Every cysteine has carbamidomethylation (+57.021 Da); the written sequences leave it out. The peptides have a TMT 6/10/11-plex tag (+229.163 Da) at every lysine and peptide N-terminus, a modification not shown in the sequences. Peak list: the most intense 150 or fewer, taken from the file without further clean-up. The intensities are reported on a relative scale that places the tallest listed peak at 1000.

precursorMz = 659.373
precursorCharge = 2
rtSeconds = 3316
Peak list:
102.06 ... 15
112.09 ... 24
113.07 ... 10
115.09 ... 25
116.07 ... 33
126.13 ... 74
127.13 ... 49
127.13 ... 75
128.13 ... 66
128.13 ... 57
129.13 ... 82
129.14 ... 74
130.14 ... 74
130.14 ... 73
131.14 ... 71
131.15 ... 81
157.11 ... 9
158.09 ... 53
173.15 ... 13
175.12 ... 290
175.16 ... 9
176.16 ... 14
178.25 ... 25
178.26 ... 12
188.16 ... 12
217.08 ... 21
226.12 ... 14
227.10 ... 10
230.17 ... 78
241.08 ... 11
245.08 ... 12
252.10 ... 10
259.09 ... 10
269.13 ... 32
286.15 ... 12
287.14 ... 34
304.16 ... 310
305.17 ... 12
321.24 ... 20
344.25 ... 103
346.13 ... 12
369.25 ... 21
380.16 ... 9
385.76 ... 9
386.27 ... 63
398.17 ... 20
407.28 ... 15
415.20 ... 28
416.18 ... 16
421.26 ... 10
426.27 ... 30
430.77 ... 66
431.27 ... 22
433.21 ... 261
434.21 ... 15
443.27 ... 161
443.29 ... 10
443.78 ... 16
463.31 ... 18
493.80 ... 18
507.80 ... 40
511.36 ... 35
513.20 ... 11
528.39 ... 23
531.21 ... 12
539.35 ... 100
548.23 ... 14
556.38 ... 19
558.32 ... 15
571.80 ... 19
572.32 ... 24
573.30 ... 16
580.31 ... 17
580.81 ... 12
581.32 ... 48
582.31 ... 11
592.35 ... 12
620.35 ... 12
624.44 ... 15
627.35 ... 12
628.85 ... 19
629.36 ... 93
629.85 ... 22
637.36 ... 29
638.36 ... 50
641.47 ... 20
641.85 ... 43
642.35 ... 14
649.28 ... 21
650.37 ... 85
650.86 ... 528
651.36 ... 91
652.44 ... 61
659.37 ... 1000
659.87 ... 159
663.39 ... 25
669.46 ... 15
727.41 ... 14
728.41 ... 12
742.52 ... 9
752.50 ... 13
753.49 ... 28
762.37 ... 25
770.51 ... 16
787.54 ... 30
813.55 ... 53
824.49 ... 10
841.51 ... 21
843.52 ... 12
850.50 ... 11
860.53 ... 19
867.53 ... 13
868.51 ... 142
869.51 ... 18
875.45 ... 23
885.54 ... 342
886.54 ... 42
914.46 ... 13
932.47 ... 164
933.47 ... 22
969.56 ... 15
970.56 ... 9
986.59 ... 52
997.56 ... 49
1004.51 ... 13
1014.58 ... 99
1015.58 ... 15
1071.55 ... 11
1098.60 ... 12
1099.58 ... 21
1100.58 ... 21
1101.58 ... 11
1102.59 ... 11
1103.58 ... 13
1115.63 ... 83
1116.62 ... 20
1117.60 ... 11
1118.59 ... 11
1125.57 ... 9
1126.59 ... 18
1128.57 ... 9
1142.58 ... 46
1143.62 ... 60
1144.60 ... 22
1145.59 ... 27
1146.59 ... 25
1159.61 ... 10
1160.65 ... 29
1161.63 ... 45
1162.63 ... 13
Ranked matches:
* RGLITDEER - 99%
Modifications: only the fixed ones; Molecular formula: C52[13C]4H97N16[15N]O19; Calculated monoisotopic mass: 1316.7251 Da; Matched intensity: 77%; Cleavages seen: 8 of 8; Protein's organism: Desulfitobacterium hafniense; Measured neutral mass: 1316.731 Da; Order not fixed by the main ion series: none
Marked peaks: 659.37 parent²⁺ | 650.86 parent-NH3²⁺ | 885.54 b6 | 304.16 y2 | 175.12 y1 | 433.21 y3 | 932.47 y8 | 443.27 b6²⁺ | 659.87 parent²⁺ 13C | 868.51 b6-NH3 | 539.35 b3-NH3 | 1014.58 b7 | 651.36 parent-NH3²⁺ 13C | 650.37 parent-H2O²⁺ | 1115.63 a8 | 129.13 reporter ion | 131.15 reporter ion | 230.17 intact tag | 127.13 reporter ion | 126.13 reporter ion | 129.14 reporter ion | 130.14 reporter ion | 130.14 reporter ion | 131.14 reporter ion | 128.13 reporter ion | 386.27 b1 | 652.44 b4-NH3 | 1143.62 b8 | 128.13 reporter ion | 158.09 y1-NH3 | 986.59 a7 | 127.13 reporter ion | 997.56 b7-NH3 | 886.54 b6 13C | 507.80 b7²⁺ | 287.14 y2-NH3 | 426.27 b2-NH3 | 415.20 y3-H2O | 753.49 b5-NH3 | 762.37 y6 | 112.09 imm R-NH3 | 572.32 b8²⁺ | 528.39 a3 | 875.45 y7 | 933.47 y8 13C | 649.28 y5 | 217.08 internal TD | 641.47 a4 | 556.38 b3 | 869.51 b6-NH3 13C | 1126.59 b8-NH3 | 416.18 y3-NH3 | 770.51 b5 | 443.78 b6²⁺ 13C | 102.06 imm E | 669.46 b4 | 434.21 y3 13C | 1015.58 b7 13C | 548.23 y4 | 867.53 b6-H2O | 914.46 y8-H2O | 752.50 b5-H2O | 286.15 y2-H2O | 531.21 y4-NH3 | 346.13 internal TDE | 245.08 internal DE | 305.17 y2 13C | 241.08 internal EE-H2O | 443.29 b2 | 259.09 internal EE | 385.76 b5²⁺ | 157.11 y1-H2O | 742.52 a5

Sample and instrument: The sample was obtained from Desulfitobacterium hafniense DCB-2. Experimental condition: strain: DCB-2; material: cells; extract: OFF-Gel peptide fraction; fraction: 03. Peptides were produced with trypsin as the protease. MS/MS on Orbitrap Fusion Lumos, fragmentation by HCD.